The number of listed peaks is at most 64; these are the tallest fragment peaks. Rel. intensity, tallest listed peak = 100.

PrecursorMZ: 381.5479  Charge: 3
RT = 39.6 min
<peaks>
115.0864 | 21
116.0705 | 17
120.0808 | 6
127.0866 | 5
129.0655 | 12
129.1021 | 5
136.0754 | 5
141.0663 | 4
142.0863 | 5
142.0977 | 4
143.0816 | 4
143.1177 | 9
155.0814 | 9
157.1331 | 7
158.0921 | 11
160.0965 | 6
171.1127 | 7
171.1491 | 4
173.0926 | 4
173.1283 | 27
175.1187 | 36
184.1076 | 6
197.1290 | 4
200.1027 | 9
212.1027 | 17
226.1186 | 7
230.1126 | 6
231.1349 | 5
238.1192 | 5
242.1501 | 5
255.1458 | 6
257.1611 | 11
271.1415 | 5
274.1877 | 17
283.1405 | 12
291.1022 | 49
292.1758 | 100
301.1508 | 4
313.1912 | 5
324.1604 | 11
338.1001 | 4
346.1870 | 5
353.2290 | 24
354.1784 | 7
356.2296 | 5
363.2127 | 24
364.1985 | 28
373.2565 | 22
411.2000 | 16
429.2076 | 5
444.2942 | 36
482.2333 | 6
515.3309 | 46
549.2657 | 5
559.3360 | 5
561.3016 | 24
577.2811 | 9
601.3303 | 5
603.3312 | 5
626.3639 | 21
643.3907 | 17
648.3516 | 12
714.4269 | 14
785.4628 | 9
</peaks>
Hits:
- GAAGTAAQAAVVR | 0.99
Chemical formula: C47H83N17O16 | Monoisotopic mass: 1141.6204 Da | Mass error: +1.3 ppm | Matched intensity: 39% | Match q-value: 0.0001 | Protein match: ESAT-6-like protein EsxB (esxB, P9WNK5) | Residues: 45-57 | Organism: Mycobacterium tuberculosis | Precursor neutral mass: 1141.622 Da
Matched peaks: 129.0655 = b2, 158.0921 = y1-NH3, 175.1187 = y1, 200.1027 = b3, 212.1027 = int(AGT-H2O), 230.1126 = int(AGT), 242.1501 = int(AAV), 257.1611 = y2-NH3, 271.1415 = int(AAQ), 274.1877 = y2, 301.1508 = int(AAGT), 356.2296 = y3-NH3, 373.2565 = y3, 411.2000 = b6-H2O, 429.2076 = b6, 444.2942 = y4, 482.2333 = b7-H2O, 515.3309 = y5, 626.3639 = y6-NH3, 643.3907 = y6, 714.4269 = y7, 785.4628 = y8

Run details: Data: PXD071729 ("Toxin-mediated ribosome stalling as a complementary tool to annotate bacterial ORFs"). Sample: Mycobacterium tuberculosis H37Rv. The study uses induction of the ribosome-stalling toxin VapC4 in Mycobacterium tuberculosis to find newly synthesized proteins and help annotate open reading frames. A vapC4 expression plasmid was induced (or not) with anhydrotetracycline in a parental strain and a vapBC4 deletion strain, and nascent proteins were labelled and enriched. Protease: trypsin. Recorded on Orbitrap Eclipse.